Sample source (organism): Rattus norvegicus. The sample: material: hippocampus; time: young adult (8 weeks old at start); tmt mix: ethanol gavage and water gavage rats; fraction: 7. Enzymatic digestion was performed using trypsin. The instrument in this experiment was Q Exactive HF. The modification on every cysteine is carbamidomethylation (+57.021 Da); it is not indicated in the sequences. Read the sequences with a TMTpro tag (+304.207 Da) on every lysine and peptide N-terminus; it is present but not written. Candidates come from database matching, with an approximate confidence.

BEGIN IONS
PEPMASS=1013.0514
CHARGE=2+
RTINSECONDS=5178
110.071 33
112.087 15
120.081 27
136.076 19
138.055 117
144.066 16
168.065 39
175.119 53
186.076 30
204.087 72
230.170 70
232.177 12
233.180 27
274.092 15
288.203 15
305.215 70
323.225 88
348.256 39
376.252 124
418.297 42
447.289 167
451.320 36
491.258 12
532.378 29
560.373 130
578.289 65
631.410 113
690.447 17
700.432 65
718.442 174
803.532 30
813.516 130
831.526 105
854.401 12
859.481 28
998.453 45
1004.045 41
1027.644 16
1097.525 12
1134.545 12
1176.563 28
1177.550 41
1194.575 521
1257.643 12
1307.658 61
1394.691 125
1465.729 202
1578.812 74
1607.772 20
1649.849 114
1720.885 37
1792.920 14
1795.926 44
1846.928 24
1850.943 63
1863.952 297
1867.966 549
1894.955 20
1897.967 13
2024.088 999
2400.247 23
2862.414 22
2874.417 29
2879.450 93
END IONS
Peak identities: immonium R-NH3 = 112.087, immonium F = 120.081, y1 = 175.119, cleaved tag = 305.215, a1 = 348.256, b1 = 376.252, b2 = 447.289, y5 = 491.258, a3 = 532.378, b3 = 560.373, y6 = 578.289, b4 = 631.410, a5 = 690.447, b5-H2O = 700.432, b5 = 718.442, a6 = 803.532, b6-H2O = 813.516, b6 = 831.526, y8 = 854.401, y10 = 998.453, precursor-H2O 2+ = 1004.045, b8 = 1027.644, y11 = 1097.525, y12-H2O = 1176.563, y12-NH3 = 1177.550, y12 = 1194.575, y13 = 1307.658, y14 = 1394.691, y15 = 1465.729, y16 = 1578.812, y17 = 1649.849
Interpretation: AAIASIPVGSFESGTTGR (0.99)
Precursor error: +1.0 ppm | Share of listed intensity explained: 48% | Bond coverage: 12 of 17 | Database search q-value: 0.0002 | Stretches of unproven order: G9-S10, F11-E12, G14-G17